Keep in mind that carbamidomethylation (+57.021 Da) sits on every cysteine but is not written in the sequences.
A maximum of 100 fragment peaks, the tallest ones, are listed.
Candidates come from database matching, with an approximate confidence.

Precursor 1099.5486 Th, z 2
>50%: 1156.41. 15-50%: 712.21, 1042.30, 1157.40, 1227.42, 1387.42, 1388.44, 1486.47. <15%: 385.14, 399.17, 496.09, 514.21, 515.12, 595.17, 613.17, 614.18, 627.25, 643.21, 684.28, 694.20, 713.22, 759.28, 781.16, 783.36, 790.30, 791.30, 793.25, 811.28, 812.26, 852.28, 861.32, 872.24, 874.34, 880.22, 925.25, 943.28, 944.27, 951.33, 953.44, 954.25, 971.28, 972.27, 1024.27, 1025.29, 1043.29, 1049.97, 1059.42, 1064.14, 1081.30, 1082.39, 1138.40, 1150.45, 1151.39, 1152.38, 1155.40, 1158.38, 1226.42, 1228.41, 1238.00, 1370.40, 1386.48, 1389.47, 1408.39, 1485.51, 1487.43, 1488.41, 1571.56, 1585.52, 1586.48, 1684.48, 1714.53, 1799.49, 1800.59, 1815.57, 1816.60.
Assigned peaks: 399.17 y3; 514.21 y4; 790.30 y6; 861.32 y7; 1059.42 y9; 1156.41 y10; 1227.42 y11; 1387.42 y12; 1486.47 y13; 1585.52 y14; 1049.97 y19++; 613.17 b6; 712.21 b7; 811.28 b8; 971.28 b9; 1042.30 b10; 1408.39 b14; 1571.56 b15; 1370.40 y12-NH3; 595.17 b6-H2O; 1024.27 b10-H2O; 684.28 a7; 943.28 a9; 515.12 y4 isotope; 614.18 b6 isotope; 713.22 b7 isotope; 791.30 y6 isotope; 812.26 b8 isotope; 972.27 b9 isotope; 1025.29 b10-H2O isotope; 1043.29 b10 isotope; 1157.40 y10 isotope; 1228.41 y11 isotope; 1388.44 y12 isotope; 1487.43 y13 isotope; 1586.48 y14 isotope
Rank 1: VPADTEVVCAPPTAYIDFAR(+6)
Reliability: very strong, 99%
PTMs: a heavy SILAC label on R20 | Molecular formula: C92[13C]6H150N24O31S | From protein: Triosephosphate isomerase (TPI1, P60174) | Residues: 34-53 | Protein's organism: Homo sapiens | Neutral mass: 2197.083 Da | Residues whose order the peaks leave open: P2-E6, P12-T13, F18-R20

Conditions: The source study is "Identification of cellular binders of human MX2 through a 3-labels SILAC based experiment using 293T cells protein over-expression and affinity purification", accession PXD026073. The biological material was derived from Homo sapiens. The sample: strain: 293T; material: cell lysate; extract: streptavidin affinity purification. The proteins were cleaved with trypsin. Spectra were acquired on LTQ Orbitrap Velos. Low-resolution MS/MS; allow 0.5 m/z on fragment masses.